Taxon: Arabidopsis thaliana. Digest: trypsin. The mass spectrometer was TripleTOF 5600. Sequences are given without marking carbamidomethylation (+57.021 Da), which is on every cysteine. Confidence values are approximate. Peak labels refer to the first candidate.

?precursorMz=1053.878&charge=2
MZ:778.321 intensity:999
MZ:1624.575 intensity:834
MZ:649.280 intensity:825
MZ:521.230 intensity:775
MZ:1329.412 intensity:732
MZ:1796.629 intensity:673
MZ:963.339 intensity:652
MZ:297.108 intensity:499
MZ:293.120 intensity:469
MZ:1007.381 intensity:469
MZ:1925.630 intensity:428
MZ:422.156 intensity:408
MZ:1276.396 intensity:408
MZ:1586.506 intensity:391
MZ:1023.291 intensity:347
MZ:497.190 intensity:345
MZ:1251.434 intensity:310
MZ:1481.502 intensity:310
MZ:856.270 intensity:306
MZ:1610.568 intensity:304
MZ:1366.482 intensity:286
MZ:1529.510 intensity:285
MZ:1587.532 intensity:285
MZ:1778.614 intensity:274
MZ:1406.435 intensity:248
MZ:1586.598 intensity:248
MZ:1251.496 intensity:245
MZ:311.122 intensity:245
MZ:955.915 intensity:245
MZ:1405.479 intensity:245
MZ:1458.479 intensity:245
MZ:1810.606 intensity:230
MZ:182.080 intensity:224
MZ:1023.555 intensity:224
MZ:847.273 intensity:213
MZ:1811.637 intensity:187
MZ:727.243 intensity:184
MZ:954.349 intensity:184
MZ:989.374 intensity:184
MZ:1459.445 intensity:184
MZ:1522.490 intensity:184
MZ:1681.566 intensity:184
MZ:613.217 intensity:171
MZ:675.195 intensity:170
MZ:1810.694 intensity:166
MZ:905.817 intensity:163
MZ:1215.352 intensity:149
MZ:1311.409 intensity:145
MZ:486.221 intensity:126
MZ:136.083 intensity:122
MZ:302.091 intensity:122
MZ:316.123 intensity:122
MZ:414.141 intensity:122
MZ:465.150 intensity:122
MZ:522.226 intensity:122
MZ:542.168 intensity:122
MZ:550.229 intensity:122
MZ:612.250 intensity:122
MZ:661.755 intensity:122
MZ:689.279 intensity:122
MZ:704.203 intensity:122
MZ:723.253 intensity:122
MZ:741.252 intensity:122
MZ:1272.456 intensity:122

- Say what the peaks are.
  y1 +Y at 182.080; y2 +E at 311.122; y4 +GE at 497.190; y6 +DE at 741.252; y7 +D at 856.270; y10 +DDE at 1215.352; y12 +GG at 1329.412; y13 +E at 1458.479; y14 +A at 1529.510; y15 +G at 1586.506; b3 +YEE at 422.156; b4 +V at 521.230; b6 +GA at 649.280; b7 +E at 778.321; b10 +GGD at 1007.381; b12 +DE at 1251.434; b13 +D at 1366.482; b14 +D at 1481.502; b15 +E at 1610.568; b17 +GE at 1796.629; b18 +E at 1925.630; y6-H2O at 723.253; y12-H2O at 1311.409; b10-H2O at 989.374; b17-H2O at 1778.614

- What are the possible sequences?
  YEEVGAEGGDDEDDEGEEY
Posterior probability: 0.99

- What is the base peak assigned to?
  Peak m/z 778.321 -> b7: the first 7 residues (YEEVGAE), charge 1+.

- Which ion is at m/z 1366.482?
  m/z 1366.482 corresponds to b13, i.e. the first 13 residues (YEEVGAEGGDDED), charge 1+.

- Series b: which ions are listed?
  b3, b4, b6, b7, b10, b12, b13, b14, b15, b17 and b18.